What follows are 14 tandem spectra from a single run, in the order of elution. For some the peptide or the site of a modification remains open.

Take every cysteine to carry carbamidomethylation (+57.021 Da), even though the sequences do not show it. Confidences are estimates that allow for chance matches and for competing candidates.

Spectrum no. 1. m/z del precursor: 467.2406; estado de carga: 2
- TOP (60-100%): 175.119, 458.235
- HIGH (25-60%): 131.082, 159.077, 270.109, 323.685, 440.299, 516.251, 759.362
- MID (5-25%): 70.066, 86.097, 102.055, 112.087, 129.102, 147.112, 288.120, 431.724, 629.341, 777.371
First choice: ASEISRDR, 0.70
Ion assignments: imm L/I (86.097); imm E (102.055); imm R-NH3 (112.087); a2+ (131.082); b2+ (159.077); y1+ (175.119); b3-H2O+ (270.109); b3+ (288.120); y5++ (323.685); y7++ (431.724); parent-H2O++ (458.235); y4-NH3+ (516.251); y5-NH3+ (629.341); b7+ (759.362)

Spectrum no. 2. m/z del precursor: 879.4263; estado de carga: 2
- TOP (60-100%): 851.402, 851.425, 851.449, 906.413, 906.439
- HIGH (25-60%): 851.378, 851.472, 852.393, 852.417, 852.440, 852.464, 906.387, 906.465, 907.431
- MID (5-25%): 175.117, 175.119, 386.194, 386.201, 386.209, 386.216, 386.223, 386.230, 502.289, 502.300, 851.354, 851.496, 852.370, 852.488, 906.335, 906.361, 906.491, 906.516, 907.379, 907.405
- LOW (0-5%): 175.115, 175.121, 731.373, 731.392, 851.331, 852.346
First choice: no confident match

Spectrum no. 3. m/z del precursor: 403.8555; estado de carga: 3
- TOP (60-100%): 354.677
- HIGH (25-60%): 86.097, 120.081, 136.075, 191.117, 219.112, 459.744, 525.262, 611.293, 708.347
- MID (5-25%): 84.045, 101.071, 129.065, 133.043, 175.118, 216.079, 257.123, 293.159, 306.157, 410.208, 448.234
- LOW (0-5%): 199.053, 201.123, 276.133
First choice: CMVRVEEMR, 0.95
Modified residues: only the fixed ones | Organism: Pseudomonas putida | Order not shown by the fragments: R4-E7
Ion assignments: imm E-H2O (84.045); a1+ (133.043); y1+ (175.118); y2+ (306.157); y6++ (410.208); y7++ (459.744); y8++ (525.262)

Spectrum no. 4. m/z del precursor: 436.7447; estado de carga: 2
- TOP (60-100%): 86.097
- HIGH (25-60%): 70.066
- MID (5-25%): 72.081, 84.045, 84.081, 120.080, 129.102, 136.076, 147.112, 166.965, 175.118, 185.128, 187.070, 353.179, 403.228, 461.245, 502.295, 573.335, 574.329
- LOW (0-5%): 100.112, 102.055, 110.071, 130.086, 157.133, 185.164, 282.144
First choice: EGLAVIDR, 0.90
Modified residues: none | Organism: Pseudomonas putida | Order not shown by the fragments: E1-G2, I6-D7
Ion assignments: imm V (72.081); imm E-H2O (84.045); imm L/I (86.097); a1+ (102.055); internal LA-CO (157.133); y1+ (175.118); internal LA (185.128); b2+ (187.070); b3-H2O+ (282.144); b4-H2O+ (353.179); y3+ (403.228); y4+ (502.295); y5+ (573.335)

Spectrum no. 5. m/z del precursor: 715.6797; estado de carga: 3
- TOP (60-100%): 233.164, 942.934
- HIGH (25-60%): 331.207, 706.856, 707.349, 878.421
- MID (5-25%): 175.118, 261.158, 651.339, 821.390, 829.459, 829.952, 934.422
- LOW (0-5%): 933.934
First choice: FIENGEHFRVEGFHDGVR, 0.90
Modified residues: none | Organism: Pseudomonas putida | Order not shown by the fragments: F1-I2, G5-D15, G16-V17
Ion assignments: y1+ (175.118); a2+ (233.164); b2+ (261.158); y3+ (331.207); y14++ (821.390); y15++ (878.421); y16-H2O++ (933.934); y16-NH3++ (934.422); y16++ (942.934)

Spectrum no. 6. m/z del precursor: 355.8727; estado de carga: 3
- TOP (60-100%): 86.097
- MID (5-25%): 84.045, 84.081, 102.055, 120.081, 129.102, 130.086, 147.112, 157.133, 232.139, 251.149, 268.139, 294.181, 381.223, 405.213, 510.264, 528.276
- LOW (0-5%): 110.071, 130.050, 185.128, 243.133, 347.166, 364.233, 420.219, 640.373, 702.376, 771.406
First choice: ILHIEIDGR, 0.70; ILHADLQQK, 0.15
Ion assignments (top candidate): imm E-H2O (84.045); imm L/I (86.097); imm E (102.055); imm H (110.071); y2+ (232.139); internal IE (243.133); internal LH (251.149); y3+ (347.166); b3+ (364.233); y7++ (420.219); y6+ (702.376)

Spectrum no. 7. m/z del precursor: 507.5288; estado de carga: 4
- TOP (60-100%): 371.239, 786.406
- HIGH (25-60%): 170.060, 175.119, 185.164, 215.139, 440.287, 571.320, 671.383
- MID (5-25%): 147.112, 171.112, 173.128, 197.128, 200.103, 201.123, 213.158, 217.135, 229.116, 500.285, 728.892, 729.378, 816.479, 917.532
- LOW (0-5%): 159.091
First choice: no confident match

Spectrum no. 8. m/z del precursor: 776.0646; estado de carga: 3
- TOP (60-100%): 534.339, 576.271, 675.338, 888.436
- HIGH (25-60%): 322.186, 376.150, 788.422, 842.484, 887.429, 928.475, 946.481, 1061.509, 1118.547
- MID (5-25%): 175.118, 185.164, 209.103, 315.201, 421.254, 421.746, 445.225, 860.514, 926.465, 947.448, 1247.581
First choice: unidentified
Seems to contain ions of: AHLVLPAASFAEGDGTLVSQEGR (3+, m/z 775.73): y1+ (175.118); b2+ (209.103); b3+ (322.186); b4+ (421.254); b5+ (534.339); y5+ (576.271); y6+ (675.338); y7+ (788.422); y11+ (1118.547); y12+ (1247.581)

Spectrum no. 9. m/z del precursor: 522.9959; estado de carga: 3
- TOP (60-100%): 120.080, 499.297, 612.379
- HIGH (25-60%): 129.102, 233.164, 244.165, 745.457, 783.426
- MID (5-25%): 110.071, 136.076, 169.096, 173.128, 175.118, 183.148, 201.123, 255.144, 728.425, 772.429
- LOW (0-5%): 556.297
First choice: KLLYLNPLLGGLPR, 0.90
Modified residues: none | Organism: Pseudomonas putida | Order not shown by the fragments: K1-N6, P7-L8, G10-P13
Ion assignments: imm Y (136.076); y1+ (175.118); y2-NH3+ (255.144); y5+ (499.297); y6+ (612.379); b6-NH3+ (728.425); b6+ (745.457)

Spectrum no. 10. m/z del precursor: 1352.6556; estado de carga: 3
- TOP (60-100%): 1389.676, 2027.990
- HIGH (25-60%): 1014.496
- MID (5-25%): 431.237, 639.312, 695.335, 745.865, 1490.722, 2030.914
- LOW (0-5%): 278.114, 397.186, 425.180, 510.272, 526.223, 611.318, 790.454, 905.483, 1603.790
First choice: unidentified

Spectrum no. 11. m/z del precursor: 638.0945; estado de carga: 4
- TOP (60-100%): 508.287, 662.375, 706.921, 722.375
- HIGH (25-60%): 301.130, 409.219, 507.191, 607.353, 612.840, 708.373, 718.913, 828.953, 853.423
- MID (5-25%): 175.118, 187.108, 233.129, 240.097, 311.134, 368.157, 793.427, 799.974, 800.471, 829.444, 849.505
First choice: YHSTLKPGLNIVIPYMDVVAYR, 0.90
Modified residues: none | Organism: Pseudomonas putida | Order not shown by the fragments: Y1-H2, S3-I11, P14-Y15, A20-Y21
Ion assignments: y1+ (175.118); b2+ (301.130); y3+ (409.219); internal PYMD (507.191); y4+ (508.287); y5+ (607.353); b11++ (612.840); b12++ (662.375); b13++ (718.913); y6+ (722.375); y7+ (853.423)

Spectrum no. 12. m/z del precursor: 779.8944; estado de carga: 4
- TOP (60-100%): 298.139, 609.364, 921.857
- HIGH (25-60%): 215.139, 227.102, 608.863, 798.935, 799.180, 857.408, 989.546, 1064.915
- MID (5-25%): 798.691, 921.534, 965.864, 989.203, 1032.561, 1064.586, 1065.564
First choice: unassigned

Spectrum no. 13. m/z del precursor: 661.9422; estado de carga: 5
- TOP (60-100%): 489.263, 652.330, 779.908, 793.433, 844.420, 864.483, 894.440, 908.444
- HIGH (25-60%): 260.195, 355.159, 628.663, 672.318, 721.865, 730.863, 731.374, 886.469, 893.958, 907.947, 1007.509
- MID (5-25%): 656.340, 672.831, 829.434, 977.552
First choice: unidentified

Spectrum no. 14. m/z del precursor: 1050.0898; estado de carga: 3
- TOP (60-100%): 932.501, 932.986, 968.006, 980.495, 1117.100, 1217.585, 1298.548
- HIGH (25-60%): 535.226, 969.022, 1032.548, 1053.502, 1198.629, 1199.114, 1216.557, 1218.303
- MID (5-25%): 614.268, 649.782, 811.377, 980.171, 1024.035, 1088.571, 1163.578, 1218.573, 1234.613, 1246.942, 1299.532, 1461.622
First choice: no peptide assigned

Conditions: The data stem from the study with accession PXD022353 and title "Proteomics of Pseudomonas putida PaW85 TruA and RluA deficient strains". The sample derives from Pseudomonas putida KT2440. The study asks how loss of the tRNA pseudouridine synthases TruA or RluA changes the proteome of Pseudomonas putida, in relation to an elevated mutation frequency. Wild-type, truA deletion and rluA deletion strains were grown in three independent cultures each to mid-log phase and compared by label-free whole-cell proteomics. The sample: strain: PaW85 (KT2440 isogenic); material: whole cells; genotype: rluA deletion; medium: M9 glucose + casamino acids; time: mid-log phase. Proteins were cut into peptides with trypsin. The mass spectrometer was LTQ Orbitrap XL.